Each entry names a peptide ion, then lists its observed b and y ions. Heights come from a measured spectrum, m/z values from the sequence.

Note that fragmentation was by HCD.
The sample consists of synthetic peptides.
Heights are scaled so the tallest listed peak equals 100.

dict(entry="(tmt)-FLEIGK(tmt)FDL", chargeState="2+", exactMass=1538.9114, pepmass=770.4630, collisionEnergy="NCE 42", ms2=[(247.129,3,"y2"),(377.239,90,"b1"),(490.323,42,"b2"),(573.868,10,"b6 2+"),(619.365,100,"b3"),(704.916,23,"b8 2+"),(732.449,21,"b4"),(751.455,11,"y4"),(789.471,14,"b5"),(808.477,35,"y5"),(921.561,17,"y6"),(1050.603,11,"y7"),(1163.687,11,"y8")])

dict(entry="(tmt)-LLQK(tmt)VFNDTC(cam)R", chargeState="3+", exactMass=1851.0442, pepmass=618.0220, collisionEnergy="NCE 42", ms2=[(175.119,48,"y1"),(335.150,10,"y2"),(343.254,3,"b1"),(436.197,80,"y3"),(471.331,100,"b4 2+"),(520.865,35,"b5 2+"),(551.224,8,"y4"),(594.399,9,"b6 2+"),(651.421,7,"b7 2+"),(665.267,12,"y5"),(708.934,10,"b8 2+"),(812.336,19,"y6"),(911.404,11,"y7"),(941.655,7,"b4")])

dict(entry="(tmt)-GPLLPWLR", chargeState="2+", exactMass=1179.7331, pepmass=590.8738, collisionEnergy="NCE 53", ms2=[(175.119,60,"y1"),(287.192,57,"b1"),(288.203,10,"y2"),(384.244,22,"b2"),(474.282,2,"y3"),(497.328,100,"b3"),(571.335,12,"y4"),(610.413,33,"b4"),(684.419,2,"y5"),(797.503,1,"y6")])

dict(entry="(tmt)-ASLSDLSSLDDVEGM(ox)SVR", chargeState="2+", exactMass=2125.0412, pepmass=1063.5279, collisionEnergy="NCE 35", ms2=[(175.119,32,"y1"),(274.187,12,"y2"),(301.207,56,"b1"),(361.219,14,"y3"),(388.239,45,"b2"),(565.276,6,"y5"),(588.355,16,"b4"),(703.382,100,"b5"),(793.387,7,"y7"),(816.466,25,"b6"),(903.498,20,"b7"),(908.414,7,"y8"),(990.531,14,"b8"),(1103.615,10,"b9"),(1218.641,22,"b10"),(1333.668,38,"b11"),(1423.673,4,"y13"),(1432.737,7,"b12"),(1561.779,24,"b13")])

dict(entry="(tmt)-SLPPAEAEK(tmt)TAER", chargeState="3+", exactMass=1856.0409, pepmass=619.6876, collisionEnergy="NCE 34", ms2=[(175.119,47,"y1"),(304.162,2,"y2"),(317.202,28,"b1"),(375.199,4,"y3"),(417.256,23,"y5 2+"),(430.286,73,"b2"),(476.246,5,"y4"),(481.777,4,"y6 2+"),(517.296,47,"y7 2+"),(527.339,4,"b3"),(581.817,2,"y8 2+"),(617.335,3,"y9 2+"),(624.392,3,"b4"),(665.862,14,"y10 2+"),(691.408,15,"b9 2+"),(695.429,12,"b5"),(714.388,100,"y11 2+"),(741.932,6,"b10 2+"),(770.930,12,"y12 2+"),(777.451,7,"b11 2+"),(824.472,12,"b6"),(833.504,3,"y5"),(841.972,34,"b12 2+"),(1024.551,2,"b8"),(1033.584,2,"y7")])

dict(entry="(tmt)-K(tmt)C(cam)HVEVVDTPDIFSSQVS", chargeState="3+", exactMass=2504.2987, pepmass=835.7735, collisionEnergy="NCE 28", ms2=[(205.118,4,"y2"),(333.177,2,"y3"),(492.297,2,"b4 2+"),(556.818,5,"b5 2+"),(606.352,7,"b6 2+"),(654.309,2,"y6"),(655.886,13,"b7 2+"),(713.400,30,"b8 2+"),(763.924,41,"b9 2+"),(869.964,100,"b11 2+"),(926.506,80,"b12 2+"),(1000.040,25,"b13 2+"),(1043.556,6,"b14 2+"),(1087.072,4,"b15 2+"),(1151.101,6,"b16 2+"),(1425.792,1,"b8")])

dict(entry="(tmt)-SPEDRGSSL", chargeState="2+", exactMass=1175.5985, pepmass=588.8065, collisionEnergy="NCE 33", ms2=[(132.102,9,"y1"),(219.134,30,"y2"),(317.202,100,"b1"),(407.716,57,"b5 2+"),(430.709,4,"y8 2+"),(436.227,9,"b6 2+"),(479.743,13,"b7 2+"),(519.289,74,"y5"),(523.259,35,"b8 2+"),(543.298,74,"b3"),(634.315,65,"y6"),(658.325,70,"b4"),(860.411,65,"y8")])

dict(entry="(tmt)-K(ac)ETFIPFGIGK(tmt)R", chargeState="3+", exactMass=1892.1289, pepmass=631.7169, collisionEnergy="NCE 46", ms2=[(175.119,38,"y1"),(265.163,4,"b2 2+"),(315.687,13,"b3 2+"),(400.276,65,"b1"),(502.316,31,"y7 2+"),(529.318,65,"b2"),(558.858,4,"y8 2+"),(589.398,7,"y3"),(630.366,100,"b3"),(632.392,8,"y9 2+"),(702.482,4,"y4"),(759.504,8,"y5"),(777.434,75,"b4"),(890.518,24,"b5"),(906.572,11,"y6"),(1003.625,65,"y7"),(1116.709,6,"y8")])

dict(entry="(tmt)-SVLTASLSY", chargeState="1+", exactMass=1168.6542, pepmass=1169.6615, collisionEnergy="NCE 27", ms2=[(317.202,9,"b1"),(416.271,29,"b2"),(529.355,53,"b3"),(630.402,61,"b4"),(701.440,81,"b5"),(754.398,3,"y7"),(788.472,99,"b6"),(901.556,100,"b7"),(988.588,96,"b8")])

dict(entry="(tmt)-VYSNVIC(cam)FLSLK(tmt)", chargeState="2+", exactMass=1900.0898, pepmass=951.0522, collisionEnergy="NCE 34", ms2=[(329.239,100,"b1"),(376.276,81,"y1"),(489.360,35,"y2"),(492.302,46,"b2"),(576.392,76,"y3"),(579.334,23,"b3"),(689.476,36,"y4"),(693.377,51,"b4"),(792.445,62,"b5"),(836.544,32,"y5"),(905.529,57,"b6"),(996.575,70,"y6"),(1065.560,24,"b7"),(1109.659,43,"y7"),(1212.628,24,"b8"),(1322.770,10,"y9"),(1325.713,25,"b9"),(1409.802,15,"y10"),(1412.745,18,"b10"),(1525.829,8,"b11"),(1572.866,39,"y11")])

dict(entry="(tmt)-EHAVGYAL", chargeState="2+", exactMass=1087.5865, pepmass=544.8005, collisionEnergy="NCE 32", ms2=[(132.102,7,"y1"),(203.139,18,"y2"),(333.692,20,"b4 2+"),(359.213,3,"b1"),(362.203,100,"b5 2+"),(366.202,2,"y3"),(443.735,29,"b6 2+"),(479.253,16,"b7 2+"),(496.272,18,"b2"),(567.309,27,"b3"),(666.377,15,"b4"),(723.399,25,"b5"),(886.462,7,"b6"),(957.499,2,"b7")])